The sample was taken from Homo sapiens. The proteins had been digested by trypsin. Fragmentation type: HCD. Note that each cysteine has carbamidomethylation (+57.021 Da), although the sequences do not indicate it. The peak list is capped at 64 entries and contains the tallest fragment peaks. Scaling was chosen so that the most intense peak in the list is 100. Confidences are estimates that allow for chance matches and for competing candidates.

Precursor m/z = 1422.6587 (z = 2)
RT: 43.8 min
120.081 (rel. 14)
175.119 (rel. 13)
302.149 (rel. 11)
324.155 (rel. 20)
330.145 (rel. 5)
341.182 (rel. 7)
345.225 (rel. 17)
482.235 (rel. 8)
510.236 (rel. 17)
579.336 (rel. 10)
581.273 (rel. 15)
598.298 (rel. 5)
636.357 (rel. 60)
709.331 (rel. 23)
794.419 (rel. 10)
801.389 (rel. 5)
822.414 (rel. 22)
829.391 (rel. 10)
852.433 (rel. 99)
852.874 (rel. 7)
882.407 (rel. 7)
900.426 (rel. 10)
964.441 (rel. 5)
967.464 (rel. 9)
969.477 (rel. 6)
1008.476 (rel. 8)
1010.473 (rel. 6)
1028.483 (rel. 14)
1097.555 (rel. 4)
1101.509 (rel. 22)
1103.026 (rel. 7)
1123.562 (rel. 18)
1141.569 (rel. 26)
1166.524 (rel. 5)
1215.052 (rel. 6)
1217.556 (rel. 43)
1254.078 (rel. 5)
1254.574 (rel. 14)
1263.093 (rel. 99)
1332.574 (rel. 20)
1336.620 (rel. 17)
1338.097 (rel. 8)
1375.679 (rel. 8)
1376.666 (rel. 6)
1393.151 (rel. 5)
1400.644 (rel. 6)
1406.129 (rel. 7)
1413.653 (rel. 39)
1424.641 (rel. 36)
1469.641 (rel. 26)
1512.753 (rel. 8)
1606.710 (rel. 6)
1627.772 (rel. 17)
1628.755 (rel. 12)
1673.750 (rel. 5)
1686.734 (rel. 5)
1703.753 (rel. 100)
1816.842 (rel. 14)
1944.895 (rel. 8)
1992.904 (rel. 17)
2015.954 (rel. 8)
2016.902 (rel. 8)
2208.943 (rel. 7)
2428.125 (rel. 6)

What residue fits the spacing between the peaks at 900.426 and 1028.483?
Difference 128.057, in line with glutamine (Q) (residue mass 128.059).

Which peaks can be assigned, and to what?
120.081	F immonium
175.119	y1
302.149	b3-H2O
324.155	internal PPE
345.225	y3
510.236	internal PPEW
579.336	y5
581.273	internal PPEWA
636.357	y6
709.331	internal PPEWAQ
801.389	a7
829.391	b7
852.433	y8
882.407	b8-H2O
900.426	b8
964.441	y17-NH3^2
967.464	y9
1008.476	y18^2
1010.473	b9-H2O
1028.483	b9
1101.509	y19^2
1123.562	b10-H2O
1141.569	b10
1217.556	y11
1254.078	y22-H2O^2
1254.574	y22-NH3^2
1263.093	y22^2
1332.574	y12
1336.620	y23^2
1375.679	b12
1413.653	precursor-H2O^2
1469.641	y13
1512.753	b13
1606.710	y14
1627.772	b14
1686.734	y15-NH3
1703.753	y15
1816.842	y16
1944.895	y17
1992.904	b17
2015.954	y18
2208.943	b19
2428.125	y21

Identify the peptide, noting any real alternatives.
ATFPPEWAQLPHHDSYDSEGPHGLR 99%

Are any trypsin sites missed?
None present.

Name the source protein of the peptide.
Gamma-glutamylaminecyclotransferase (GGACT, Q9BVM4), residues 122 to 146.